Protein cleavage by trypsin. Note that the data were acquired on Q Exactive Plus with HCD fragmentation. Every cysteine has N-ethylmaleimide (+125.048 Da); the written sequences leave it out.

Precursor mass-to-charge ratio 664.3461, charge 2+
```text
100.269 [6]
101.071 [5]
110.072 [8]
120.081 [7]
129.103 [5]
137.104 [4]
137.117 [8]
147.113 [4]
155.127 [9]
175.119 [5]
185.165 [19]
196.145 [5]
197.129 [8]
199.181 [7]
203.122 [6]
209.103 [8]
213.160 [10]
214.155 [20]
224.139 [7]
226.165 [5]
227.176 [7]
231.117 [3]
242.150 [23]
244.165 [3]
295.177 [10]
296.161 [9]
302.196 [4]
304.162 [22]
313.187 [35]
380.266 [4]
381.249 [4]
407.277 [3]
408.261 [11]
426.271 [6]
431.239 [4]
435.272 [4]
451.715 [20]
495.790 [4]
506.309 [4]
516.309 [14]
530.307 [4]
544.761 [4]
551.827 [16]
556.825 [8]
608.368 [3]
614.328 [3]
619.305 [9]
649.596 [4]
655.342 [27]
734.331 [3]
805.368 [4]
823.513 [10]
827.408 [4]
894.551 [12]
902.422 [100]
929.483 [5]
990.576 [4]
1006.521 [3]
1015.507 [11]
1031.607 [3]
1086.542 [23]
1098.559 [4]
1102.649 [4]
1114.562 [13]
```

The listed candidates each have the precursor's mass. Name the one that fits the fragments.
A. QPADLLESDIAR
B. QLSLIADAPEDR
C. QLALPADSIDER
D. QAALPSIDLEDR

C. In terms of matched b and y ions, the counts are 1 for A, 3 for B, 12 for C and 1 for D.

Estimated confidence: firm, 99%
Annotation: 902.422 y8, 313.187 b3, 655.342 precursor-H2O++, 242.150 b2, 1086.542 y10, 304.162 y2, 451.715 y8++, 214.155 a2, 1015.507 y9, 408.261 b4-H2O, 295.177 b3-H2O, 619.305 y5, 296.161 b3-NH3, 224.139 b2-H2O, 426.271 b4, 175.119 y1, 101.071 a1, 805.368 y7, 734.331 y6, 1006.521 b10-H2O